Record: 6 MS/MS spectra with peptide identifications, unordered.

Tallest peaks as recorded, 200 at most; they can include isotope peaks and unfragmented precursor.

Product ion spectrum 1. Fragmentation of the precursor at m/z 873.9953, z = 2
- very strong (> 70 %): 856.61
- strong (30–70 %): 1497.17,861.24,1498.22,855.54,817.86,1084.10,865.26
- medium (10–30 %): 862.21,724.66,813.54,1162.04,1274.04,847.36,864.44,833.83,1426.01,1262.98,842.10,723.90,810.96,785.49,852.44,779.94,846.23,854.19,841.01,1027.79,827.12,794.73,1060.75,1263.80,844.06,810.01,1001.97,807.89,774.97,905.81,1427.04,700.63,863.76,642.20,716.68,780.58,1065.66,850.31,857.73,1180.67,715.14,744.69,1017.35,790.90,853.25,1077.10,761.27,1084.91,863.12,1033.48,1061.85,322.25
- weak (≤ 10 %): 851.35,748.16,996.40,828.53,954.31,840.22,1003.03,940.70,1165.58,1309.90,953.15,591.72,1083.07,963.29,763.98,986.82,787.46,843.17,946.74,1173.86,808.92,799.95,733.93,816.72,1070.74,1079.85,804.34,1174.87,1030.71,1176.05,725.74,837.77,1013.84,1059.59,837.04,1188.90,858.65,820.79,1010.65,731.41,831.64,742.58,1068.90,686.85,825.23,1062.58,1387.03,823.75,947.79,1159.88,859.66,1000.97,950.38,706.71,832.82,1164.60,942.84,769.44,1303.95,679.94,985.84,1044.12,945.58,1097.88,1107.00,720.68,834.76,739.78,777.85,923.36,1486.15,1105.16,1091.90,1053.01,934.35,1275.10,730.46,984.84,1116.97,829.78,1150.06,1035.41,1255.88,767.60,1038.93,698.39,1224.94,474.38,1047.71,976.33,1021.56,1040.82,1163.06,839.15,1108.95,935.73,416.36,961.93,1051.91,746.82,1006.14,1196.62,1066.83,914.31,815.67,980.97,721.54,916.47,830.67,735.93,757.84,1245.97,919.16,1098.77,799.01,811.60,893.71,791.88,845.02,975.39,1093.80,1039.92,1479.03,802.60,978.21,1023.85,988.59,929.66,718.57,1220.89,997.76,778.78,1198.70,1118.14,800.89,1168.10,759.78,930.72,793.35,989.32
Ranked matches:
* LHAYTTNLLFVLVDK, probability 0.99
PTMs: none; Formula: C83H131N19O22; Calculated mass: 1745.9716 Da; Cleavages seen: 12 of 14; Precursor neutral mass: 1745.976 Da
Matched peaks: y6 = 720.68, y14++ = 817.86, y7 = 833.83, y7 isotope = 834.76, precursor-H2O++ = 865.26, y8 = 946.74, b9 = 1027.79, y9 = 1060.75, y9 isotope = 1061.85, y10 = 1162.04, y10 isotope = 1163.06, b11-H2O = 1255.88, y11 = 1262.98, y11 isotope = 1263.80, b11 = 1274.04, b11 isotope = 1275.10, b12 = 1387.03, y12 = 1426.01, y12 isotope = 1427.04, b13 = 1486.15, y13 = 1497.17, y13 isotope = 1498.22

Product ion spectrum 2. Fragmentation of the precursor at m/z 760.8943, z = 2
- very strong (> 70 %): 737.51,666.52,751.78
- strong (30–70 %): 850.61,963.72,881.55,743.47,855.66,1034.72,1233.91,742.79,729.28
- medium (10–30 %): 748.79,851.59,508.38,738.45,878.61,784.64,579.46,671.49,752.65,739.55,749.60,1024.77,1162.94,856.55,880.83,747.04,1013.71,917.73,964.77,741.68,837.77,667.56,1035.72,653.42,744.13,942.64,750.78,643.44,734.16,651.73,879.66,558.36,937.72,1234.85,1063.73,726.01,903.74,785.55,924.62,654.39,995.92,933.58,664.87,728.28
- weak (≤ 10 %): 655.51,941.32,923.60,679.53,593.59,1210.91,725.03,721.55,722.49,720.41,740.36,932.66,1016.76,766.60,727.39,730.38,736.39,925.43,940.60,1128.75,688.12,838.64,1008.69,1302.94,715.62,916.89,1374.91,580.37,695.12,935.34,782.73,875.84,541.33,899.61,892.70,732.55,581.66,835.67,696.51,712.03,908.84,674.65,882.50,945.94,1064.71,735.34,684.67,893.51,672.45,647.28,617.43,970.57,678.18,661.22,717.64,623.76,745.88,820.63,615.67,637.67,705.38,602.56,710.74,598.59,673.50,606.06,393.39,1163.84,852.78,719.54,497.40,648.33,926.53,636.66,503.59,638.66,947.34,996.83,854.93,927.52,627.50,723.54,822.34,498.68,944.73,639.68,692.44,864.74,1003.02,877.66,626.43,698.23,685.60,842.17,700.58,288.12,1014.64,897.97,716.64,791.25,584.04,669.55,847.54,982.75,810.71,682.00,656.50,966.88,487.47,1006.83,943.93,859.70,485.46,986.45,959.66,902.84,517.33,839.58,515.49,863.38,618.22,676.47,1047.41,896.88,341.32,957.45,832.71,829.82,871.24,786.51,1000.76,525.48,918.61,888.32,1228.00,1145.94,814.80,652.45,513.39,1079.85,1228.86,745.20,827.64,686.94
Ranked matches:
* WTAQALLASADVM[Oxidation]K, probability 0.99
PTMs: oxidation on M13; Formula: C67H109N17O21S; Calculated mass: 1519.7705 Da; Cleavages seen: 10 of 13; Precursor neutral mass: 1519.774 Da
Matched peaks: b3-H2O = 341.32, y3 = 393.39, b4 = 487.47, y4 = 508.38, b5-NH3 = 541.33, b5 = 558.36, y5 = 579.46, y5 isotope = 580.37, a6 = 643.44, b6-H2O = 653.42, y6 = 666.52, y6 isotope = 667.56, b6 = 671.49, b6 isotope = 672.45, y7-H2O = 719.54, y7 = 737.51, y7 isotope = 738.45, precursor-H2O++ = 751.78, b7-H2O = 766.60, b7 = 784.64, b7 isotope = 785.55, y8 = 850.61, y8 isotope = 851.59, b8 = 855.66, b8 isotope = 856.55, b9-H2O = 924.62, b9 = 942.64, y9 = 963.72, y9 isotope = 964.77, b10 = 1013.71, b10 isotope = 1014.64, y10 = 1034.72, y10 isotope = 1035.72, b11 = 1128.75, y12 = 1233.91, y12 isotope = 1234.85, b13 = 1374.91

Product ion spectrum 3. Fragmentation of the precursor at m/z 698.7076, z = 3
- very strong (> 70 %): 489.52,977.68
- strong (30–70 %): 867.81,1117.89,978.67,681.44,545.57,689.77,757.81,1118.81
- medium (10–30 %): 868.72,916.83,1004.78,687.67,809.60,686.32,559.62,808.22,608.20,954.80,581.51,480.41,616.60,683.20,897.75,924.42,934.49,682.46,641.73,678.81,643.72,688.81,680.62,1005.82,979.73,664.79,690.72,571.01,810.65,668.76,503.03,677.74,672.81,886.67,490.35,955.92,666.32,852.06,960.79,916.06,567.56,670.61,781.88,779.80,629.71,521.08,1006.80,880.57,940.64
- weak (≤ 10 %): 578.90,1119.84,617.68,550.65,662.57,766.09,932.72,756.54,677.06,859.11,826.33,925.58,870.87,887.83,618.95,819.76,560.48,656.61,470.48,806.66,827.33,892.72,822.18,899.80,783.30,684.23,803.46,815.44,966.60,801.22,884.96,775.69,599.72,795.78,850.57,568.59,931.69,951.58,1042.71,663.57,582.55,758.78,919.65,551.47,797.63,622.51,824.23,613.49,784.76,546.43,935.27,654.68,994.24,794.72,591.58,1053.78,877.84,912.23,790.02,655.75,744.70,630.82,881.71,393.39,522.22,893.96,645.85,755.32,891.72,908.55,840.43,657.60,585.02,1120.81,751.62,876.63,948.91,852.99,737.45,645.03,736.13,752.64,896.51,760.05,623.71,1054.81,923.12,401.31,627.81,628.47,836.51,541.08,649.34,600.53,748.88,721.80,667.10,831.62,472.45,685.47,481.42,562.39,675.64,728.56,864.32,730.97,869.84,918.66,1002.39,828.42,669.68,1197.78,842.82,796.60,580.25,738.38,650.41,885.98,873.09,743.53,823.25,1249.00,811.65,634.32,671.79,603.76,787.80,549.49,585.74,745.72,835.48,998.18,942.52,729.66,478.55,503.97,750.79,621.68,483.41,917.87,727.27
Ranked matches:
* SLGHLIYIGYPADLTSAFR, probability 0.98
PTMs: none; Formula: C98H148N24O27; Calculated mass: 2093.0946 Da; Cleavages seen: 9 of 18; Precursor neutral mass: 2093.101 Da
Matched peaks: y3 = 393.39, y4 = 480.41, y4 isotope = 481.42, y9++ = 489.52, b10++ = 559.62, y10++ = 571.01, y5 = 581.51, y5 isotope = 582.55, b11++ = 608.20, b12++ = 643.72, b14++ = 757.81, b15++ = 808.22, y7 = 809.60, y7 isotope = 810.65, y8 = 880.57, y8 isotope = 881.71, b8 = 897.75, b9 = 954.80, b9 isotope = 955.92, b18++ = 960.79, y9 = 977.68, y9 isotope = 978.67, b10 = 1117.89, b10 isotope = 1118.81, y11 = 1197.78

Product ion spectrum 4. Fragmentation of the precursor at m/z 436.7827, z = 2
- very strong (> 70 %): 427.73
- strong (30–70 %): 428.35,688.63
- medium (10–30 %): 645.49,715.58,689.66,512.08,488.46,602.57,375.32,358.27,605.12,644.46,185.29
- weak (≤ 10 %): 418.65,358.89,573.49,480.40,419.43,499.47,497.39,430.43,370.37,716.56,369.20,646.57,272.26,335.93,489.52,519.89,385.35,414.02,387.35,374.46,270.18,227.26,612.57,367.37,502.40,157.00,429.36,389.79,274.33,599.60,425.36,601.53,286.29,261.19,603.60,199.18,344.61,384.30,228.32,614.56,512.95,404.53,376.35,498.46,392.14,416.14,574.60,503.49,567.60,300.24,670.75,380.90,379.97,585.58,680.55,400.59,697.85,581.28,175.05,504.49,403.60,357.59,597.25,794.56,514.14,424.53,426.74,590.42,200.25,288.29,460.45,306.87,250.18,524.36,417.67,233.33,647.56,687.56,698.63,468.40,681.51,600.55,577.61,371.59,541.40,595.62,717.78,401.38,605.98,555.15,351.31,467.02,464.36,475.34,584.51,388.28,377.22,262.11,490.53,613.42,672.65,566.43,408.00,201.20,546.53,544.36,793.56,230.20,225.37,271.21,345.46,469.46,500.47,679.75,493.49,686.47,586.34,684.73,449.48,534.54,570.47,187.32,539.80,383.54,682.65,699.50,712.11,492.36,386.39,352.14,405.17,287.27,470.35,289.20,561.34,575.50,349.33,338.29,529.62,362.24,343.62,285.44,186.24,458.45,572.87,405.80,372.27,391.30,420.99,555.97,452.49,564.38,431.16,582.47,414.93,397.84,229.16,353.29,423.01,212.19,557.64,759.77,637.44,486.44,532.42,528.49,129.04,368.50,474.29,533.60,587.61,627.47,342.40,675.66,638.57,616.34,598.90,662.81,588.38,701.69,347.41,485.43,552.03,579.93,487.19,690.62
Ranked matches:
* ALSLTLVR, probability 0.99
PTMs: none; Formula: C39H73N11O11; Calculated mass: 871.5491 Da; Cleavages seen: 5 of 7; Precursor neutral mass: 871.551 Da
Matched peaks: b2 = 185.29, b3 = 272.26, y2 = 274.33, b4-H2O = 367.37, b4-H2O isotope = 368.50, b4 = 385.35, b4 isotope = 386.39, y3 = 387.35, y3 isotope = 388.28, precursor-H2O++ = 427.73, y4 = 488.46, y4 isotope = 489.52, b6 = 599.60, b6 isotope = 600.55, y5 = 601.53, b7-H2O = 680.55, y6 = 688.63, y6 isotope = 689.66

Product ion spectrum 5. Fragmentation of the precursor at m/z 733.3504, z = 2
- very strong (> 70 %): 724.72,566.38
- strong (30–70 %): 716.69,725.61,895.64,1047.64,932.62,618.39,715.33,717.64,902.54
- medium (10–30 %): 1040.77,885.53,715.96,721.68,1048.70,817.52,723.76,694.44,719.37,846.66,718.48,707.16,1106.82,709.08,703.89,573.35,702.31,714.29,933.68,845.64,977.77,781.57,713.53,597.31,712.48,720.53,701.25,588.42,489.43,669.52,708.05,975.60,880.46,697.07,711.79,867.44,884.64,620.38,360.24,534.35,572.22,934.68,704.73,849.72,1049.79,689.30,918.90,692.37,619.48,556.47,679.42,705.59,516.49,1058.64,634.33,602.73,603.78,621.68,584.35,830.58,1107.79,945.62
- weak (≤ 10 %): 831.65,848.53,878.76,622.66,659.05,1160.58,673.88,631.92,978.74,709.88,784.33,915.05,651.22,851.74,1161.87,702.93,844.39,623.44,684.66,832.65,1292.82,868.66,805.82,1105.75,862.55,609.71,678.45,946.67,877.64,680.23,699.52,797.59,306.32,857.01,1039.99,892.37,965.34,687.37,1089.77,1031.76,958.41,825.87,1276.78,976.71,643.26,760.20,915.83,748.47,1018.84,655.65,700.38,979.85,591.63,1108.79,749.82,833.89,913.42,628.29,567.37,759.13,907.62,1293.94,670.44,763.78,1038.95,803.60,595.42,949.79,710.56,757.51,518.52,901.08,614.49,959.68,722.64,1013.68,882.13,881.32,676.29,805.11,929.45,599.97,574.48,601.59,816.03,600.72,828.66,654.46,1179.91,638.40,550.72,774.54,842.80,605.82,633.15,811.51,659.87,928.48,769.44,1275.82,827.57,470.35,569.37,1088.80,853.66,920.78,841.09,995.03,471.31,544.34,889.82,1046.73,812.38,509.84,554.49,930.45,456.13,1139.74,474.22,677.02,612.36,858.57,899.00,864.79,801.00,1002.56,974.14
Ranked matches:
* FGTLDSQVEEANR, probability 0.99
PTMs: none; Formula: C61H96N18O24; Calculated mass: 1464.6845 Da; Cleavages seen: 7 of 12; Precursor neutral mass: 1464.686 Da
Matched peaks: b3 = 306.32, y3 = 360.24, y4 = 489.43, b5-H2O = 516.49, b5 = 534.35, y5 = 618.39, y5 isotope = 619.48, y6-H2O = 699.52, precursor-H2O++ = 724.72, y7-H2O = 827.57, b8-H2O = 830.58, y7 = 845.64, b8 = 848.53, y8 = 932.62, y8 isotope = 933.68, y9 = 1047.64, y9 isotope = 1048.70, y10 or b11-NH3 = 1160.58

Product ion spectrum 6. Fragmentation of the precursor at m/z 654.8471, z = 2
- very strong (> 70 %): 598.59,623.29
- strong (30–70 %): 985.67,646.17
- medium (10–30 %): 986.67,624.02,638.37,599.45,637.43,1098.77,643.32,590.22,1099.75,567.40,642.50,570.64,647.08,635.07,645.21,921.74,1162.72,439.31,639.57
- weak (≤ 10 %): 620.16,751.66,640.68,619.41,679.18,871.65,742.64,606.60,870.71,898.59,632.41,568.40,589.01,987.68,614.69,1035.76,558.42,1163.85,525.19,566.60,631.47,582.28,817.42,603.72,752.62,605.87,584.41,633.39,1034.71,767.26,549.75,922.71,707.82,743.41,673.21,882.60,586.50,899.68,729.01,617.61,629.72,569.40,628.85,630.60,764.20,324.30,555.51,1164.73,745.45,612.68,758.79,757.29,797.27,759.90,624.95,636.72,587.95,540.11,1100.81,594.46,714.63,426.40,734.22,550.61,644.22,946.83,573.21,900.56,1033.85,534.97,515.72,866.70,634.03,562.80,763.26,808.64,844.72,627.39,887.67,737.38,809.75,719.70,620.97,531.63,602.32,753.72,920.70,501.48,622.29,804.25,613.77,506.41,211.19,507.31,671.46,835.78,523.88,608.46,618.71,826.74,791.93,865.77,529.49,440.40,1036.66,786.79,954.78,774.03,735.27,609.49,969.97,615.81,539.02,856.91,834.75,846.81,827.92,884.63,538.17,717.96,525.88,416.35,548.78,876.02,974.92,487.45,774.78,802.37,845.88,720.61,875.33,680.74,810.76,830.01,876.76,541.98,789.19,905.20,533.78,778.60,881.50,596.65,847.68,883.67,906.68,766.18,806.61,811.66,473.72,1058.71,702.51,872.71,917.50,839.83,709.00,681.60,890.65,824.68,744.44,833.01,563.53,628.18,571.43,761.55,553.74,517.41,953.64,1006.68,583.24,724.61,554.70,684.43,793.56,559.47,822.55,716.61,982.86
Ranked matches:
* LPISM[Oxidation]IAQYEK, probability 0.99
PTMs: oxidation on M5; Formula: C59H97N13O18S; Calculated mass: 1307.6795 Da; Cleavages seen: 9 of 10; Precursor neutral mass: 1307.680 Da
Matched peaks: y3 = 439.31, y3 isotope = 440.40, b5 = 558.42, b5 isotope = 559.47, y4 = 567.40, y10++ = 598.59, y5 = 638.37, y5 isotope = 639.57, precursor-H2O++ = 646.17, b6 = 671.46, b7 = 742.64, y6 = 751.66, y7 = 898.59, y7 isotope = 899.68, y8 = 985.67, y8 isotope = 986.67, y9 = 1098.77, y9 isotope = 1099.75, b10 = 1162.72, b10 isotope = 1163.85

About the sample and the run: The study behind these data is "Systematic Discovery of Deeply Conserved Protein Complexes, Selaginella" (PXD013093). Source species: Selaginella moellendorffii. Digestion enzyme: trypsin. Instrument for these spectra: Orbitrap Fusion Lumos. Fragments were measured at unit resolution, so match them within 0.5 m/z.